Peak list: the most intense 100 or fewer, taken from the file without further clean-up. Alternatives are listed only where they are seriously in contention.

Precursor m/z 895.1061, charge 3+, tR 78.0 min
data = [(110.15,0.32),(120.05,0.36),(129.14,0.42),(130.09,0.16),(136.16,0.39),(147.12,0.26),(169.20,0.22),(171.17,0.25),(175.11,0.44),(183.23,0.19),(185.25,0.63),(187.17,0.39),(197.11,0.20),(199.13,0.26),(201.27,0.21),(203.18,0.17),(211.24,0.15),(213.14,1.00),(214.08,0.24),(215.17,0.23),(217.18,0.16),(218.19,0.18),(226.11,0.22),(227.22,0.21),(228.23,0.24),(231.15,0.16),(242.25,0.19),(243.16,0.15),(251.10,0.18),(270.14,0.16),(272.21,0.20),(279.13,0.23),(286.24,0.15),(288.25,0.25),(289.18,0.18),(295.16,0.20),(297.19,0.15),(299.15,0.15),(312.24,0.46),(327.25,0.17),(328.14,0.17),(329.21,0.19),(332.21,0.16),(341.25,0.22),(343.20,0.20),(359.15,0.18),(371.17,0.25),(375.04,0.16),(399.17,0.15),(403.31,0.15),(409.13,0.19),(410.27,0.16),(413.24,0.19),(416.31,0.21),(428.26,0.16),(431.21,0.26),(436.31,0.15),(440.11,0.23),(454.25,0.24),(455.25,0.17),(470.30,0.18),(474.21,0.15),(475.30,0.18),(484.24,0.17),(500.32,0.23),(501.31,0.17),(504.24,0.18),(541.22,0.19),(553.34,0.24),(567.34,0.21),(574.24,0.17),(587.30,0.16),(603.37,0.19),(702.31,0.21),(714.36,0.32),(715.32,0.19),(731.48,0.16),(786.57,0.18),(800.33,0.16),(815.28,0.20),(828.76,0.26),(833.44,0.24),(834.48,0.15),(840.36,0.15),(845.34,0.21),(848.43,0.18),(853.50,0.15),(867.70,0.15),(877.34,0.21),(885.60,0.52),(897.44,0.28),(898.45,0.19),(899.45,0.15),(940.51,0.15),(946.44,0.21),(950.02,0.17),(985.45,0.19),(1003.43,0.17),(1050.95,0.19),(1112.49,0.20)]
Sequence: VLVVGDMAELGAESEAC(+57.02)HLQVGEAAK
Conf.: 50%
Other candidates: VLVVGDMAELGAESEAC(+57.02)HIQVGEAAK 50%
These differ only by I and L, which have the same mass.
Annotation (top candidate): 213.14 b2; 185.25 a2; 885.60 y17^2+; 312.24 b3; 129.14 y1-H2O; 714.36 b7; 110.15 imm(H); 147.12 y1; 702.31 y7; 1112.49 y10; 815.28 y8; 715.32 b7 M+1; 1050.95 y20^2+; 985.45 y19^2+; 786.57 b16^2+; 218.19 y2; 475.30 y5; 950.02 y18^2+; 574.24 y6; 800.33 y15^2+

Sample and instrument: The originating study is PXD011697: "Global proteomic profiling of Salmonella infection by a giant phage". The sample is from Salmonella phage SPN3US. Recorded for this sample: material: cells; medium: M9CA medium with glucose. Proteolytic enzyme: trypsin. The experiment used Orbitrap Fusion Lumos as its mass spectrometer. Fragment masses are of low resolution, good to about 0.5 m/z.